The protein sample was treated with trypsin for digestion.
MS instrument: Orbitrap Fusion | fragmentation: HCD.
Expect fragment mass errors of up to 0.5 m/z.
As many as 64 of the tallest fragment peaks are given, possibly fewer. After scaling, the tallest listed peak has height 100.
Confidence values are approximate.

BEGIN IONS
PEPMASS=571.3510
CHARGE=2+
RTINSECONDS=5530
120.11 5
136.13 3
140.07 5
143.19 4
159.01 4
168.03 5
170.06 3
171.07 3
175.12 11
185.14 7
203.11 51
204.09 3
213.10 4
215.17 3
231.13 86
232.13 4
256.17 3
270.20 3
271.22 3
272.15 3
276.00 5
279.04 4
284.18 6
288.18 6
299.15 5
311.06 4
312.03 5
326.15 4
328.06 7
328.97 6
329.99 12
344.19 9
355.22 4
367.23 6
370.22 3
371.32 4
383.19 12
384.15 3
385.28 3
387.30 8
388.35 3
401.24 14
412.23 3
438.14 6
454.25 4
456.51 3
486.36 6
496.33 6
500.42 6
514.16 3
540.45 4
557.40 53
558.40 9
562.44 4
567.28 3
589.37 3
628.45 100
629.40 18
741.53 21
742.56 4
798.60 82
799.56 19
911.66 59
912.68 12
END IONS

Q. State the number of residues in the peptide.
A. Number of residues: 11.

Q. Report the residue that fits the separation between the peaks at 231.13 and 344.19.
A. Measured gap 113.06 versus residue mass 113.08: a match to leucine or isoleucine (L/I).

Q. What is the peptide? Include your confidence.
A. TELGIAGLVLR, almost certain, 99%

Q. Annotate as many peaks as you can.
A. y6 at 628.45, b2 at 231.13, y8 at 798.60, y9 at 911.66, y5 at 557.40, a2 at 203.11, y7 at 741.53, y8+i at 799.56, y6+i at 629.40, b4 at 401.24, y9+i at 912.68, b4-H2O at 383.19, y1 at 175.12, b3 at 344.19, y5+i at 558.40, y3 at 387.30, y4 at 500.42, y2 at 288.18, a5 at 486.36, b5-H2O at 496.33, b3-H2O at 326.15, y7^2 at 371.32, y7+i at 742.56, b2-H2O at 213.10, y5-NH3 at 540.45, y2-NH3 at 271.22, b4-H2O+i at 384.15, y2-H2O at 270.20, b6-H2O at 567.28

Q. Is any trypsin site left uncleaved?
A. None.